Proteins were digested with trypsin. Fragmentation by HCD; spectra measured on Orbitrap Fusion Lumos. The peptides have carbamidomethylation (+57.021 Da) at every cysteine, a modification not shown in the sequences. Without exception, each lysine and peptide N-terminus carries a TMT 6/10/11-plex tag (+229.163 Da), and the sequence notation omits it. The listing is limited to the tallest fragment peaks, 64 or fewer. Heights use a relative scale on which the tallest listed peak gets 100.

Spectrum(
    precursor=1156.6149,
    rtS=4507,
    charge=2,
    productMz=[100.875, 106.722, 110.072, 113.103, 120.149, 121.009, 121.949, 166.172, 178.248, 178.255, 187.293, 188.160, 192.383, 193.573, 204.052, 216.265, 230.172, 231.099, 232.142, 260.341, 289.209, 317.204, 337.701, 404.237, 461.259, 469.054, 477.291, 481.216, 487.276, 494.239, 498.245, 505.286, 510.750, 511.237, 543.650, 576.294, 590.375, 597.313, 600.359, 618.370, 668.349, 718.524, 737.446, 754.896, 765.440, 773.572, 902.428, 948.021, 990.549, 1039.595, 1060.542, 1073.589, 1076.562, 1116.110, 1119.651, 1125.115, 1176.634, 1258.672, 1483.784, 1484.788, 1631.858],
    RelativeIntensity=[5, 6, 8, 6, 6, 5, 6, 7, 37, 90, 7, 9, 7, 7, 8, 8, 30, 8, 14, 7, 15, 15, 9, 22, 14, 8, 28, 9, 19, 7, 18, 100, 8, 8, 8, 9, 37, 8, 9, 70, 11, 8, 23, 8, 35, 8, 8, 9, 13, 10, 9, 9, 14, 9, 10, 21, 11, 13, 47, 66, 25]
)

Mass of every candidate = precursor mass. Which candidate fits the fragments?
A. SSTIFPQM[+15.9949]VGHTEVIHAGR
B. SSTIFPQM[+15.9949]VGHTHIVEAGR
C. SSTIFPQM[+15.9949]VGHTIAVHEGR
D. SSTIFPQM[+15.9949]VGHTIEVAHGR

C
Matches among the b and y ions: 8 for A, 8 for B, 11 for C and 9 for D.

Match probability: 99%
Ion assignments:
110.072  immonium H
230.172  intact tag
232.142  y(2)
289.209  a(1)
317.204  b(1)
404.237  b(2)
477.291  a(3)
481.216  y(4)-NH3
487.276  b(3)-H2O
498.245  y(4)
505.286  b(3)
590.375  a(4)
597.313  y(5)
600.359  b(4)-H2O
618.370  b(4)
668.349  y(6)
737.446  a(5)
765.440  b(5)
990.549  b(7)
1060.542  b(18)-H2O 2+
1073.589  b(8)-CH4SO
1076.562  y(10)
1258.672  y(12)-CH4SO
1483.784  y(14)-CH4SO
1484.788  y(14)-CH4SO isotope